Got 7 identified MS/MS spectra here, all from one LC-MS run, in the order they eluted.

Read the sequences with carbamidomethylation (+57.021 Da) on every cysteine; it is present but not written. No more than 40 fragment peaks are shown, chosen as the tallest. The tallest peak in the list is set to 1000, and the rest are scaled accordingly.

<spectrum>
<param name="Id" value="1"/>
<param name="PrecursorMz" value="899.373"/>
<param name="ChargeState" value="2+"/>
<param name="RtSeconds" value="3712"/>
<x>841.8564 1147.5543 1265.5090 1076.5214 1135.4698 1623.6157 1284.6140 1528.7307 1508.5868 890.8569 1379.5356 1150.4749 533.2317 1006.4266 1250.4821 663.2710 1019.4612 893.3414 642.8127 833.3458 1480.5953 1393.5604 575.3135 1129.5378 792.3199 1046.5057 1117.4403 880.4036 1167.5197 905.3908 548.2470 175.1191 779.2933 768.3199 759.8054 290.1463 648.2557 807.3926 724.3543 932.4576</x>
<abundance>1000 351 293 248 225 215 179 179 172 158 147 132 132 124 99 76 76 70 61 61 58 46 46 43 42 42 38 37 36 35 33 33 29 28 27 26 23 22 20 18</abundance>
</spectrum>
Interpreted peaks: {"y1 +R": 175.1191, "y2 +D": 290.1463, "y4 +NE": 533.2317, "y5 +D": 648.2557, "y6 +M": 779.2933, "y7 +N": 893.3414, "y8 +L": 1006.4266, "y9 +E": 1135.4698, "y10 +D": 1250.4821, "y12^2 +RE": 768.3199, "y13^2 +F": 841.8564, "b4": 548.2470, "b5 +D": 663.2710, "b6 +E": 792.3199, "b7 +L": 905.3908, "b8 +N": 1019.4612, "b9 +M": 1150.4749, "b10 +D": 1265.5090, "b11 +N": 1379.5356, "b12 +E": 1508.5868, "b13 +D": 1623.6157, "y9-18": 1117.4403, "y12-17^2": 759.8054, "y13-17^2": 833.3458, "a12": 1480.5953, "prec-17^2": 890.8569}
Candidate: DFREDELNMDNEDR
Confidence: 99%
Competing matches: nothing close
Explained intensity: 72% | Bonds covered: 12 of 13 | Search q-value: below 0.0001 | Source protein: DnaK family protein (BN1205_070540, B9QLT2) | Protein's organism: Toxoplasma gondii

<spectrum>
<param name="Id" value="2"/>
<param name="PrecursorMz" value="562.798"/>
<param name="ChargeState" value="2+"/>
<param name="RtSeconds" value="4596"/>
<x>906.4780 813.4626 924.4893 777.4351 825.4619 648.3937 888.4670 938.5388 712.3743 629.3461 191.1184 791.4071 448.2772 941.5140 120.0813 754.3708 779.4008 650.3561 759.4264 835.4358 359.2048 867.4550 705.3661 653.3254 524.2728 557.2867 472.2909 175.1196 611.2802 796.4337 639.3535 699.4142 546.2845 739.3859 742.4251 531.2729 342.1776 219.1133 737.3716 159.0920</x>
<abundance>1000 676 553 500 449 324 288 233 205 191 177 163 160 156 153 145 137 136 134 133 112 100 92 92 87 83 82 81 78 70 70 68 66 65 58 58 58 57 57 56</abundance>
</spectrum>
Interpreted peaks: {"y4": 448.2772, "y6 +SL": 648.3937, "y7 +E": 777.4351, "y8 +E": 906.4780, "b2 +AF": 219.1133, "y7-18": 759.4264, "y8-18": 888.4670, "a2": 191.1184, "immonium F": 120.0813}
Candidate: AFEESLSTLK
Confidence: 90%
Competing matches: nothing close
Explained intensity: 38% | Bonds covered: 4 of 9 | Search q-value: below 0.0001 | Source protein: Endothelin-converting enzyme 1 (ECE1, P42892) | Protein's organism: Homo sapiens

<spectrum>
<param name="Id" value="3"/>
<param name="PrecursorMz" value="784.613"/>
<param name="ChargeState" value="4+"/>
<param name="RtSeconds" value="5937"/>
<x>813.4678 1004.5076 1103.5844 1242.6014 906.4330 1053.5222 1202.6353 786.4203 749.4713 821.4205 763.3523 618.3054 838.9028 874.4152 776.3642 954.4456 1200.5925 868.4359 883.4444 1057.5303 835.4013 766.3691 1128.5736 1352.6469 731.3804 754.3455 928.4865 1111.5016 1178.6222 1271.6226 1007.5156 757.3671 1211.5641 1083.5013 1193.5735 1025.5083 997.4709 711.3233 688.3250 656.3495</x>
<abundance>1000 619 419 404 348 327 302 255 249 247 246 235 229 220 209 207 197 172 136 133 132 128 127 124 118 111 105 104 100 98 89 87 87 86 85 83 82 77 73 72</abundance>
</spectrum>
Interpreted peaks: {"y6": 618.3054, "y7 +L": 731.3804, "y8 +H": 868.4359, "y10 +GQ": 1053.5222, "y11 +F": 1200.5925, "y12 +A": 1271.6226, "y16^2": 838.9028, "y17^2 +A": 874.4152, "y18^2 +C": 954.4456, "b10-18": 1111.5016, "b11-17": 1211.5641}
Candidate: NYQVHQNASSVCAGGYQAFGQHLGPTMGR
Confidence: 90%
Competing matches: nothing close
Explained intensity: 25% | Bonds covered: 9 of 28 | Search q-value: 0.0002 | Source protein: DEAH-box RNA/DNA helicase, putative (BN1205_009850, B9QI34) | Protein's organism: Toxoplasma gondii

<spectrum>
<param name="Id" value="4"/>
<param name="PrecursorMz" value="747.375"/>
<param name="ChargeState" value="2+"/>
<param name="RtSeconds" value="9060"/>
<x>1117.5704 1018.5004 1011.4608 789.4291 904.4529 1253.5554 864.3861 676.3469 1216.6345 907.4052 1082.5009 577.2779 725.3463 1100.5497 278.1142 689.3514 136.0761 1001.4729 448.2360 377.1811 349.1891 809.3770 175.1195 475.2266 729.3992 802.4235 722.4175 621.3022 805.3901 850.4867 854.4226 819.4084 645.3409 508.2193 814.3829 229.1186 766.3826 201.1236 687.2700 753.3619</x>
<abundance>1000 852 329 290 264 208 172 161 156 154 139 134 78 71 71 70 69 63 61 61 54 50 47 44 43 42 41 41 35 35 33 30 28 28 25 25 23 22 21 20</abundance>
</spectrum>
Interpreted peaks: {"y1 +R": 175.1195, "y3 +LC": 448.2360, "y4 +E": 577.2779, "y5 +V": 676.3469, "y6 +L": 789.4291, "y7 +D": 904.4529, "y8 +N": 1018.5004, "y9 +V": 1117.5704, "y10 +V": 1216.6345, "b3 +GGY": 278.1142, "b4 +V": 377.1811, "y8-17": 1001.4729, "y9-17": 1100.5497, "a4": 349.1891, "internal-DL-28": 201.1236, "internal-DL": 229.1186, "immonium Y": 136.0761}
Candidate: GGYVVNDLVELCR
Confidence: 99%
Competing matches: nothing close
Explained intensity: 67% | Bonds covered: 9 of 12 | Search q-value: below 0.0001 | Source protein: Brix domain containing protein (BN1205_094460, B6KAA6) | Protein's organism: Toxoplasma gondii

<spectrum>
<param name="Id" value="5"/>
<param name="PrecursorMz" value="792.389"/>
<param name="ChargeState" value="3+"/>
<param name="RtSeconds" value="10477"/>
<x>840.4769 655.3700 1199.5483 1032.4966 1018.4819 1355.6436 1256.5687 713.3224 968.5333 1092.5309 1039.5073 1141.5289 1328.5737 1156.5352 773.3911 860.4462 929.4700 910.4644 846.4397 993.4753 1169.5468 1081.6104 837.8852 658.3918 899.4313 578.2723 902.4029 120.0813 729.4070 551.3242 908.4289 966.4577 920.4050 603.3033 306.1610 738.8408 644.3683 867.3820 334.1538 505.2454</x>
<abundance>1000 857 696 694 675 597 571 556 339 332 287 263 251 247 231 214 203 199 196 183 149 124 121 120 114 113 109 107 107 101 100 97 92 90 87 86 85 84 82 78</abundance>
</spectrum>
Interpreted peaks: {"y5": 655.3700, "y7 +ED": 899.4313, "y9 +NQ": 1141.5289, "y10 +D": 1256.5687, "y11 +V": 1355.6436, "y8-18^2": 505.2454, "b18-18^2": 1018.4819, "immonium F": 120.0813}
Candidate: FVGTNLM[Oxidation]QIVDNQEDPHVFR
Confidence: 90%
Competing matches: nothing close
Explained intensity: 31% | Bonds covered: 5 of 19 | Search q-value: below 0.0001 | Source protein: 60S ribosome subunit biogenesis protein NIP7 homolog (BN1205_018550, B9PI53) | Protein's organism: Toxoplasma gondii

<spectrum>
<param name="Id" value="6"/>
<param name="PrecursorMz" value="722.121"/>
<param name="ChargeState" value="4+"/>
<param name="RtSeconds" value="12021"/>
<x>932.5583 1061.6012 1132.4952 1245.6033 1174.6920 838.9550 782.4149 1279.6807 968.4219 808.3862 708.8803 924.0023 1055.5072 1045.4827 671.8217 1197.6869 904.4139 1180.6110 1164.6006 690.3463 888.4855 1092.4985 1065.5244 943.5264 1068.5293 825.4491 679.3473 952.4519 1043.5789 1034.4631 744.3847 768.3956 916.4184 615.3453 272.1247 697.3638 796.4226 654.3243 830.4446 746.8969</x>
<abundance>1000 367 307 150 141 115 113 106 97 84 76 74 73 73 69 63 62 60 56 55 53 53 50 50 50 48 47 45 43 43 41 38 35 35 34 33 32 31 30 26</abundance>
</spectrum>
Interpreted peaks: {"y6": 679.3473, "y7 +E": 808.3862, "y8 +C": 968.4219, "b11": 1180.6110, "b12 +V": 1279.6807, "b13^2 +H": 708.8803, "b14^2 +F": 782.4149, "b15^2 +L": 838.9550, "b16^2 +V": 888.4855, "b17^2 +A": 924.0023, "y6-64": 615.3453, "y7-64": 744.3847, "y8-64": 904.4139, "y10-18": 1092.4985, "b15-17^2": 830.4446}
Candidate: ALGELKPENVEVHFLVAACENM[Oxidation]ISAK
Confidence: 90%
Competing matches: nothing close
Explained intensity: 26% | Bonds covered: 10 of 25 | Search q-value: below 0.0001

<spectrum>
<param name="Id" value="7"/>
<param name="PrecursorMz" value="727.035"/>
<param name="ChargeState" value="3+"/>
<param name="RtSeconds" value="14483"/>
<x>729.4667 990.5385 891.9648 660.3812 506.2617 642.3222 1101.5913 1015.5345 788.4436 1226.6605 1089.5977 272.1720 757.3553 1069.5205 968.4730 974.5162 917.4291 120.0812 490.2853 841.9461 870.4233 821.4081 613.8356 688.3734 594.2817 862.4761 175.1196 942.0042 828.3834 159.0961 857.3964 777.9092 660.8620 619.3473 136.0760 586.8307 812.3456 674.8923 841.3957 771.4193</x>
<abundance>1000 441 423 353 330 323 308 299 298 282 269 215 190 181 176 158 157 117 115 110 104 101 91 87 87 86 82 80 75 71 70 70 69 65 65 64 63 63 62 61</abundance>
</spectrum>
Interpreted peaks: {"y1 +R": 175.1196, "y7": 862.4761, "y8 +Q": 990.5385, "y9 +V": 1089.5977, "y10 +H": 1226.6605, "y10^2": 613.8356, "y14^2": 841.9461, "immonium F": 120.0812}
Candidate: FSDFVEVEHVQEAVQIFR
Confidence: 90%
Competing matches: nothing close
Explained intensity: 20% | Bonds covered: 6 of 17 | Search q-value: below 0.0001 | Source protein: DNA replication licensing factor MCM6 (BN1205_069990, A0A125YGJ7) | Protein's organism: Toxoplasma gondii

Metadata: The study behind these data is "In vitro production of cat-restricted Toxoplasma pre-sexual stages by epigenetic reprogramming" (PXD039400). The study's record names Homo sapiens and Toxoplasma gondii RH. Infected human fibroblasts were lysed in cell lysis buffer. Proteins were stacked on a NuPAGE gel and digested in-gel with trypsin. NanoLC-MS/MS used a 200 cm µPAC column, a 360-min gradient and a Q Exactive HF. Conditions of this sample: strain: RH AP2XII-1 mAID / AP2XI-2 mAID; material: infected human foreskin fibroblast cells; genotype: AP2XII-1 and AP2XI-2 conditional double knockdown (auxin-inducible degron); treatment: indole-3-acetic acid (AP2 depletion); time: 48 h; medium: DMEM with 10% fetal bovine serum. The digest was prepared with trypsin. The instrument was Q Exactive HF.